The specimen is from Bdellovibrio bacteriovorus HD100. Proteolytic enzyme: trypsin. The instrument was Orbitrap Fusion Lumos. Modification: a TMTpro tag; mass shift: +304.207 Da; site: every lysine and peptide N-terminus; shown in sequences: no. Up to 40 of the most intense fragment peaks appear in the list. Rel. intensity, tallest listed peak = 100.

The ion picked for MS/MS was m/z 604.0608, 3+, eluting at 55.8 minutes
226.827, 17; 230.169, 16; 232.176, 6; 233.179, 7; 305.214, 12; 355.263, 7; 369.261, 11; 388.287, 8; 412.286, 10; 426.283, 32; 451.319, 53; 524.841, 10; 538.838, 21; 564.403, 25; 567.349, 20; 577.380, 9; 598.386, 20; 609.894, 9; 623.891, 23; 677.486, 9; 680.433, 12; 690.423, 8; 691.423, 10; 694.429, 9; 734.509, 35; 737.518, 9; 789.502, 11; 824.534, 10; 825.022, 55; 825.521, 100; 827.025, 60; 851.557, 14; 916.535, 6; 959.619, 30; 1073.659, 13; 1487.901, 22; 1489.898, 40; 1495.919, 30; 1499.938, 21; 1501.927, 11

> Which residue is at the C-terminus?
Lysine, symbol K.

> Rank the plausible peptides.
KNPQGLLK (confidence 99%)

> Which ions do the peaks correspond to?
305.214 -> cleaved tag, 369.261 -> b1^2+, 426.283 -> b2^2+, 451.319 -> y1, 538.838 -> b4^2+, 564.403 -> y2, 567.349 -> b5^2+, 598.386 -> precursor-17^3+, 623.891 -> b6^2+, 677.486 -> y3, 680.433 -> b7^2+, 734.509 -> y4, 737.518 -> b1, 851.557 -> b2, 959.619 -> y6, 1073.659 -> y7

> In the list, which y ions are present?
y1, y2, y3, y4, y6 and y7.

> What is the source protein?
Pseudouridine synthase Rlu family protein (Bd1323, Q6MND5), residues 121 to 128.

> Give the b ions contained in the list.
b1, b2, b4, b5, b6 and b7.